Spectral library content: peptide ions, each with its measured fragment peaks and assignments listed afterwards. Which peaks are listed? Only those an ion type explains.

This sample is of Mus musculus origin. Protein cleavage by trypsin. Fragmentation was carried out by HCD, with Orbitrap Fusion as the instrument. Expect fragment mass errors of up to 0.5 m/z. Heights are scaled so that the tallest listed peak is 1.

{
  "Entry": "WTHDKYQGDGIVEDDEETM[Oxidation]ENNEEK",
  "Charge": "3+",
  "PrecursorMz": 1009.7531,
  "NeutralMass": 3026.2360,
  "peak_list": [[147.1, 0.236, "y_1+"], [159.0, 0.284, "immonium W"], [425.1, 0.243, "b_3+"], [519.3, 0.324, "y_4+"], [566.4, 0.478, "b_9++"], [594.9, 0.509, "b_10++"], [633.3, 0.426, "y_5+"], [651.5, 1.000, "b_11++"], [701.1, 0.686, "b_12++"], [762.4, 0.287, "y_6+"], [765.4, 0.293, "b_13++"], [822.9, 0.389, "b_14++"], [871.6, 0.302, "b_15-H2O++"], [880.6, 0.559, "b_15++"], [909.1, 0.670, "y_7+"], [945.1, 0.527, "b_16++"], [1000.7, 0.520, "b_17-H2O++"], [1004.0, 0.881, "p-H2O+++"], [1139.5, 0.481, "y_9+"], [1268.5, 0.323, "y_10+"], [1301.6, 0.404, "b_11+"]]
}
Estimated probability: 99%